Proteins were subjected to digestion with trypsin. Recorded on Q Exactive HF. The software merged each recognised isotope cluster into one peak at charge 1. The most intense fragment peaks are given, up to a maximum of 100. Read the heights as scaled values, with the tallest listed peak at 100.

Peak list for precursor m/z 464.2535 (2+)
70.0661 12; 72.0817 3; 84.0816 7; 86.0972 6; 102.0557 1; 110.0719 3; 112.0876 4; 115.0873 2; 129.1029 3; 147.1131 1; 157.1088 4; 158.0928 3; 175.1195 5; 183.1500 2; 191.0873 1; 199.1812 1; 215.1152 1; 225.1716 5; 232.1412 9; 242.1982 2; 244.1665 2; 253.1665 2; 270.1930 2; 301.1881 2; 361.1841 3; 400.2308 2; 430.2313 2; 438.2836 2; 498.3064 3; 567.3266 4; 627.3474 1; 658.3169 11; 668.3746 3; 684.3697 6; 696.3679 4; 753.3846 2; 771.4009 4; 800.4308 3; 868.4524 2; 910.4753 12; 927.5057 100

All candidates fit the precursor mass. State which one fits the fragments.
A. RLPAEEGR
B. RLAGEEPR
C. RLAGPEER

A, sequence RLPAEEGR. Tally of matched b and y ions: 10 for A, 5 for B and 5 for C.

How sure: 0.99
Peak assignments:
ion	m/z
prec	927.5057
imm(P)	70.0661
y6	658.3169
y2	232.1412
imm(L/I)	86.0972
y1	175.1195
b6	696.3679
y1-H2O	157.1088
b5	567.3266
y7	771.4009
imm(R-NH3)	112.0876
y3	361.1841
a6	668.3746
y1-NH3	158.0928
b2	270.1930
a2	242.1982
b4	438.2836
b7	753.3846
b2-NH3	253.1665
imm(E)	102.0557
y2-NH3	215.1152